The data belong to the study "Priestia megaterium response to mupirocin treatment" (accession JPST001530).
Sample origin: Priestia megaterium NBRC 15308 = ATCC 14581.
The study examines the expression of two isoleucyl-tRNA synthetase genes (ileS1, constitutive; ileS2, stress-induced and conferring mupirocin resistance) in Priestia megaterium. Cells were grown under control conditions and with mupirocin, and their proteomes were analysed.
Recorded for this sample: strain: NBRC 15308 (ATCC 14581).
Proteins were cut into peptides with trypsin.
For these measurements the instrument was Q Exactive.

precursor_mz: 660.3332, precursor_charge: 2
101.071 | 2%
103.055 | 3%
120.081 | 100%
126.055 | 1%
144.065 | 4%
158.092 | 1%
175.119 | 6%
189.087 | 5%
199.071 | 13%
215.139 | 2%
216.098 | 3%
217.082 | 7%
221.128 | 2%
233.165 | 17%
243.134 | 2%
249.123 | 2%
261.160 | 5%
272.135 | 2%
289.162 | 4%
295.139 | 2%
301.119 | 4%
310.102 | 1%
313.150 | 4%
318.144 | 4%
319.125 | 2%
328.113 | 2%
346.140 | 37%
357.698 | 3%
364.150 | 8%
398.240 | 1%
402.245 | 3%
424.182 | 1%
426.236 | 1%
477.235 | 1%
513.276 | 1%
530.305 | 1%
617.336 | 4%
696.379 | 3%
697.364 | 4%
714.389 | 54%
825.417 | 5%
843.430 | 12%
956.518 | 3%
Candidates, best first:
#1 DTFIEPSQINR [99%]
Molecular formula: C57H90N16O20
Error: +0.1 ppm
Cleavages seen: 9 of 10
Source protein: Ribonuclease J (rnjA, A0A0B6AD46)
Position in protein: 277-287
Taxon: Priestia megaterium
Identified fragments: y1 175.119, y2 289.162, y3 402.245, y4 530.305, y5 617.336, y6 714.389, y6++ 357.698, y7 843.430, y8 956.518, b2 217.082, b3 364.150, b4 477.235, y1-NH3 158.092, y2-NH3 272.135, y4-NH3 513.276, y6-H2O 696.379, y6-NH3 697.364, y7-H2O 825.417, b2-H2O 199.071, b3-H2O 346.140, a2 189.087, internal IE-CO 215.139, internal SQ 216.098, internal TF-CO 221.128, internal FI-CO 233.165, internal IE 243.134, internal TF 249.123, internal FI 261.160, internal PSQ-H2O 295.139, internal PSQ 313.150, internal PSQI 426.236, immonium Q 101.071, immonium F 120.081